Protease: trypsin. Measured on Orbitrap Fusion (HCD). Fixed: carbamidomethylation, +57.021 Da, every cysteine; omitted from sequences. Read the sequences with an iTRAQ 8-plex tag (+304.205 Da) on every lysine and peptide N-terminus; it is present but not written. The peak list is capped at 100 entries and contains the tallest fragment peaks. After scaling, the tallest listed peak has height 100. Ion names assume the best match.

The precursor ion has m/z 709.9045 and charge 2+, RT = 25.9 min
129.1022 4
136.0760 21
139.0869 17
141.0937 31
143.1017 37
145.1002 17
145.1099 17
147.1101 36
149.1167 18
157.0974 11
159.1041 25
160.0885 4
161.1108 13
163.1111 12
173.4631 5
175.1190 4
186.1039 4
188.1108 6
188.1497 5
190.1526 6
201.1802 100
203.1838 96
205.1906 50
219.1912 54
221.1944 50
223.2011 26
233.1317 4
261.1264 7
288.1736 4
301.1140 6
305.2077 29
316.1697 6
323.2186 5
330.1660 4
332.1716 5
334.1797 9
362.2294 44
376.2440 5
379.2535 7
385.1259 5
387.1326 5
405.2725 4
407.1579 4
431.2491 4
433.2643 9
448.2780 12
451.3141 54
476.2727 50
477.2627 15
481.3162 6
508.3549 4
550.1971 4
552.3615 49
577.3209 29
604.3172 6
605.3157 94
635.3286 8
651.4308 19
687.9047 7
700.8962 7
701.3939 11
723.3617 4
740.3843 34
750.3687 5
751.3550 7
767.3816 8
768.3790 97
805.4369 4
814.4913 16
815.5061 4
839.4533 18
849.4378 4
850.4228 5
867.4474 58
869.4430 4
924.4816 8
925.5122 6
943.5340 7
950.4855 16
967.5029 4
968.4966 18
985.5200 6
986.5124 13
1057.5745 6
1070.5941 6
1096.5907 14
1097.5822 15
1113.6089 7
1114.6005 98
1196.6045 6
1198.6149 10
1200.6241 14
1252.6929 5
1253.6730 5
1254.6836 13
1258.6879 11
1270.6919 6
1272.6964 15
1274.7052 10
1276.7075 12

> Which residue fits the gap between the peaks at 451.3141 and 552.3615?
A residue mass of 101.0477, that of threonine (T), matches the observed gap of 101.0474.

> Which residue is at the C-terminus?
K, that is, lysine.

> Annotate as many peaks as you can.
451.3141 y1+, 552.3615 y2+, 651.4308 y3+, 814.4913 y4+, 943.5340 y5+, 1057.5745 y6+, 362.2294 b1+, 476.2727 b2+, 605.3157 b3+, 768.3790 b4+, 867.4474 b5+, 968.4966 b6+, 925.5122 y5-H2O+, 750.3687 b4-H2O+, 751.3550 b4-NH3+, 849.4378 b5-H2O+, 850.4228 b5-NH3+, 950.4855 b6-H2O+, 448.2780 a2+, 577.3209 a3+, 740.3843 a4+, 839.4533 a5+, 700.8962 prec-H2O++, 701.3939 prec-NH3++, 136.0760 imm. Y, 305.2077 intact tag

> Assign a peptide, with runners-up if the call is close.
GNEYVTK - confident